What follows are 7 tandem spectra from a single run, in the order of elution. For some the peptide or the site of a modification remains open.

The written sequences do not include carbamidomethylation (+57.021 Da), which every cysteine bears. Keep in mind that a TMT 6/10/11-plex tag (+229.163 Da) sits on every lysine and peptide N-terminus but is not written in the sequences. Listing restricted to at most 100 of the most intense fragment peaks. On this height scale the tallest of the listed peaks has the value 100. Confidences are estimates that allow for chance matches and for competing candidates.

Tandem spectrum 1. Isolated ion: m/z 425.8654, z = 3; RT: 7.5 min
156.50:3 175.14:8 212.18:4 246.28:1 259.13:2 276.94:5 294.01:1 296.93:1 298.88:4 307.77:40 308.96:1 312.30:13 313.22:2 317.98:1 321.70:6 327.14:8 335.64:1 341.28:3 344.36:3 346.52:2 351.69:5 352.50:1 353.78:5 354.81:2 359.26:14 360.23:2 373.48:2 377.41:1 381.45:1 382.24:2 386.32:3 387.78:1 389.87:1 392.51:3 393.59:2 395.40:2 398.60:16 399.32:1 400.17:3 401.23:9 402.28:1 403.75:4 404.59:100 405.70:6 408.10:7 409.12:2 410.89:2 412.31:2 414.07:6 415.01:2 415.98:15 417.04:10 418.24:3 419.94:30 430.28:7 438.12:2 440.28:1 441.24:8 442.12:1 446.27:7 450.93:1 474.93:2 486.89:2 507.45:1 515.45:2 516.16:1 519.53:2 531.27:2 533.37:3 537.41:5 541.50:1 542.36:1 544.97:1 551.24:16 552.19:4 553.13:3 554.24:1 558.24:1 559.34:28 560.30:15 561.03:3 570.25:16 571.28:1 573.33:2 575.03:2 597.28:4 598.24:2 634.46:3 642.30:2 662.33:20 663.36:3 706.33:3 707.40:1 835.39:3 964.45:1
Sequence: EAEM[Oxidation]EEHR - high
Mass error: -1.6 ppm | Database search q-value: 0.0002 | Measured neutral mass: 1274.574 Da | Residues the ladder does not order: none
Fragment annotation:
ion	m/z
precursor-H2O+++	419.94
b3	559.34
b7++	551.24
y4	570.25
b1	359.26
y2	312.30
y1	175.14
y3	441.24
b2	430.28
b4++	353.78
b4	706.33
b5	835.39
b2-H2O	412.31
b1 iso1	360.23
b4 iso1	707.40
y4 iso1	571.28
y3 iso1	442.12

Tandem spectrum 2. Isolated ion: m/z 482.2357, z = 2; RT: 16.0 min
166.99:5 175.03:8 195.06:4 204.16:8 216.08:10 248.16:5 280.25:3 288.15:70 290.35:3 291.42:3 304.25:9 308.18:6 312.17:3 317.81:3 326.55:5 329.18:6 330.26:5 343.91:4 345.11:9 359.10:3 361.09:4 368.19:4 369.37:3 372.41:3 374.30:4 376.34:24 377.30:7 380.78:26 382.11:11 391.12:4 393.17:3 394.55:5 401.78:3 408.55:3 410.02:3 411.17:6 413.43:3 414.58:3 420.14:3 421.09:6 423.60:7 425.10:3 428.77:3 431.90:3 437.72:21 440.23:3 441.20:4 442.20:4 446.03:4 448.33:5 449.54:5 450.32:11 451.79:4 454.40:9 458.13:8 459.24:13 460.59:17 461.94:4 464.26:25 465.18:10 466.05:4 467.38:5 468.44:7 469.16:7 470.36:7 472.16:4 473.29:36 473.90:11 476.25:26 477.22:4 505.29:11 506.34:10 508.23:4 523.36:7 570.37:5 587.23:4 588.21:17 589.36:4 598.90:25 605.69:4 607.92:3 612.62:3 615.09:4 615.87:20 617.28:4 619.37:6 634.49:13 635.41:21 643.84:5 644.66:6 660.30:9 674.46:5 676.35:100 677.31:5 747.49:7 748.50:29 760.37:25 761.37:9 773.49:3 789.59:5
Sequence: unidentified
Measured neutral mass: 962.457 Da

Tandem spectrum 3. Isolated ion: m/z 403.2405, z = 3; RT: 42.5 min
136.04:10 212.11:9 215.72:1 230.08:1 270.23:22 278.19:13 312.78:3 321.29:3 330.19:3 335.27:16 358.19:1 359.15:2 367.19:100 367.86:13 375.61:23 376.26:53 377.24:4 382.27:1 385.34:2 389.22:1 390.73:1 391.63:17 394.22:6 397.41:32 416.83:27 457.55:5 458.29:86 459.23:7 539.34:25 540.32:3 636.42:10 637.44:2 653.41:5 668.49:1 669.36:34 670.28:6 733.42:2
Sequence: not identified
Measured neutral mass: 1206.700 Da

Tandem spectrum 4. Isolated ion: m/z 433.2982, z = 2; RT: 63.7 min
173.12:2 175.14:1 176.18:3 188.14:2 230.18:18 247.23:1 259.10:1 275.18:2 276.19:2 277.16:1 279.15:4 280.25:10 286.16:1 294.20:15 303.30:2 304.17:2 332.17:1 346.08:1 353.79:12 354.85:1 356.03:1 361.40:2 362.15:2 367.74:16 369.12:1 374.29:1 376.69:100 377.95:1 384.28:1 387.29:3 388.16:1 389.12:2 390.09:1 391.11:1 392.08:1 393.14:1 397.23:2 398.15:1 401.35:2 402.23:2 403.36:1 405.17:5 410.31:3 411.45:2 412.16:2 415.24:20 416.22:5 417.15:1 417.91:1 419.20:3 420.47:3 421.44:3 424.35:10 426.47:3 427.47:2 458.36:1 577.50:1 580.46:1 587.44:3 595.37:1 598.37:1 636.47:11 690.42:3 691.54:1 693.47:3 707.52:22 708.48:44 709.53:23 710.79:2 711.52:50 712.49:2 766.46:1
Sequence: unidentified
Measured neutral mass: 864.582 Da

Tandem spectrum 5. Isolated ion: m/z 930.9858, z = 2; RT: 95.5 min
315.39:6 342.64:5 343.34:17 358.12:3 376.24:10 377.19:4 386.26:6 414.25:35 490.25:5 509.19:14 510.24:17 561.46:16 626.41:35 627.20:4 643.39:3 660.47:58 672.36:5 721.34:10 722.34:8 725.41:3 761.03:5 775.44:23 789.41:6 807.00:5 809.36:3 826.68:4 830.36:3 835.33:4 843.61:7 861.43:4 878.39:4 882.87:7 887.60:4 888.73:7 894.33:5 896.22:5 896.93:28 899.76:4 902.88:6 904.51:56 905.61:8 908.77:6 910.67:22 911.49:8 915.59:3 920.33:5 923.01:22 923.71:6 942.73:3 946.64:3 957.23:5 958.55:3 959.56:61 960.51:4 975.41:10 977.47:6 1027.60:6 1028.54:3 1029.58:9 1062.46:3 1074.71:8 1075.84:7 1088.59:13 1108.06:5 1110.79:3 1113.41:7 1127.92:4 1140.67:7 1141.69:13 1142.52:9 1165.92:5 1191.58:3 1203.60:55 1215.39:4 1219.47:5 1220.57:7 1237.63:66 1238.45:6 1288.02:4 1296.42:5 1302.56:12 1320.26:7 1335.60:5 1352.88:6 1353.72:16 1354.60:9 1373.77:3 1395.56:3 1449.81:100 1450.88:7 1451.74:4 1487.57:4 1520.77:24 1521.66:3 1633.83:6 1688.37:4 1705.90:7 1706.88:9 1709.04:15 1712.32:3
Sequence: not identified
Measured neutral mass: 1859.957 Da

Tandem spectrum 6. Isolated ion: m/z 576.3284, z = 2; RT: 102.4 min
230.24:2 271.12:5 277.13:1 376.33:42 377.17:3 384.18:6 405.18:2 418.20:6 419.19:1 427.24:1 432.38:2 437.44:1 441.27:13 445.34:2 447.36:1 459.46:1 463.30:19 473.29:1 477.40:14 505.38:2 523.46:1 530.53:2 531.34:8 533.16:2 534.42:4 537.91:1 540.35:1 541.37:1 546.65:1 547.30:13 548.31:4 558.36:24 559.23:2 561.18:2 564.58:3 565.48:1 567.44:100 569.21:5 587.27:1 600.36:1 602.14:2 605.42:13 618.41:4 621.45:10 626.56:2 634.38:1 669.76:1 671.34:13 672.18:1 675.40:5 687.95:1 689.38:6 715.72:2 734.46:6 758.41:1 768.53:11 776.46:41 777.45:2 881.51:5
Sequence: M[Oxidation]PGSASK - medium
Measured neutral mass: 1150.642 Da
Fragment annotation:
ion	m/z
precursor-H2O++	567.44
y1	376.33
b6	776.46
y2	463.30
b5-H2O	671.34
y4	621.45
b3	531.34
b5	689.38
y3	534.42
b4	618.41
y2-H2O	445.34
b6 iso1	777.45
b5-H2O iso1	672.18

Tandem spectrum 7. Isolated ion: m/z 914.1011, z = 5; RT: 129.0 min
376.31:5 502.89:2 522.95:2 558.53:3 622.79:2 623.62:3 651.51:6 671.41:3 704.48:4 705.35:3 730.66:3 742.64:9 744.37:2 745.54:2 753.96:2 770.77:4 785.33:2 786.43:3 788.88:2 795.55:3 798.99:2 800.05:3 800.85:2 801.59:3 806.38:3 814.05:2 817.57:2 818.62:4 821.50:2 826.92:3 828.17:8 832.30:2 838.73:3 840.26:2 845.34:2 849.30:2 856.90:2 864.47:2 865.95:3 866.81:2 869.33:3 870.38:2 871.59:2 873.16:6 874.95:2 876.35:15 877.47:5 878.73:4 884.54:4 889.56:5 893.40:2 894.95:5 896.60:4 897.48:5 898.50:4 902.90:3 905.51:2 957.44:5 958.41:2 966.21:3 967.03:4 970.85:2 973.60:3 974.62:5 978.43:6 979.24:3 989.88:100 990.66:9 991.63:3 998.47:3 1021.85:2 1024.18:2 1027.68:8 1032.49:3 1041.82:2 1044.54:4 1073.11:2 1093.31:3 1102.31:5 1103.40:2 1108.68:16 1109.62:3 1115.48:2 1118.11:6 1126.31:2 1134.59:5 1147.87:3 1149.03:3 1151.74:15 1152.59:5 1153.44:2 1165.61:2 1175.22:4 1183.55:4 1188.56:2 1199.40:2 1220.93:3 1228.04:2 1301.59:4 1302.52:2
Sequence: no peptide assigned
Measured neutral mass: 4565.469 Da

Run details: Sample from Homo sapiens. The sample: fraction: 2. enzyme=trypsin. Mass spectrometer Orbitrap Fusion Lumos, fragmentation CID. MS2 resolution: low (0.5 m/z tolerance).